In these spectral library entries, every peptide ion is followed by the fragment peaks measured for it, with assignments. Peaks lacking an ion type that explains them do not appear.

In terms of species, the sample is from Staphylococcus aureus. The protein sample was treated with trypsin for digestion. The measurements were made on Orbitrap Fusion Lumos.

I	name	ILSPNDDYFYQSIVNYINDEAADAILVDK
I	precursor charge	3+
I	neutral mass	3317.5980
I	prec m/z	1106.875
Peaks
mz = 136.075 | abundance = 367 | label = Y immonium;
mz = 147.112 | abundance = 75 | label = y1;
mz = 199.180 | abundance = 160 | label = a2;
mz = 214.118 | abundance = 111 | label = VN internal;
mz = 227.175 | abundance = 126 | label = b2;
mz = 250.119 | abundance = 105 | label = NY-CO internal;
mz = 262.139 | abundance = 258 | label = y2;
mz = 278.113 | abundance = 96 | label = NY internal;
mz = 292.129 | abundance = 137 | label = YQ internal;
mz = 316.113 | abundance = 92 | label = DEA internal;
mz = 327.129 | abundance = 105 | label = PND internal;
mz = 361.207 | abundance = 187 | label = y3;
mz = 391.197 | abundance = 72 | label = NYI internal;
mz = 430.158 | abundance = 77 | label = NDEA internal;
mz = 442.156 | abundance = 186 | label = PNDD internal;
mz = 474.292 | abundance = 377 | label = y4;
mz = 587.375 | abundance = 135 | label = y5;
mz = 605.219 | abundance = 101 | label = PNDDY internal;
mz = 658.412 | abundance = 170 | label = y6;
mz = 752.292 | abundance = 121 | label = PNDDYF internal;
mz = 773.438 | abundance = 189 | label = y7;
mz = 844.478 | abundance = 212 | label = y8;
mz = 915.517 | abundance = 215 | label = y9;
mz = 918.410 | abundance = 131 | label = b8;
mz = 1027.529 | abundance = 82 | label = y10-NH3;
mz = 1044.555 | abundance = 171 | label = y10;
mz = 1065.486 | abundance = 599 | label = b9;
mz = 1159.582 | abundance = 227 | label = y11;
mz = 1228.556 | abundance = 196 | label = b10;
mz = 1273.627 | abundance = 999 | label = y12;
mz = 1386.717 | abundance = 490 | label = y13;
mz = 1425.638 | abundance = 281 | label = b12-H2O;
mz = 1549.775 | abundance = 141 | label = y14;
mz = 1663.800 | abundance = 192 | label = y15
END
Certainty: secure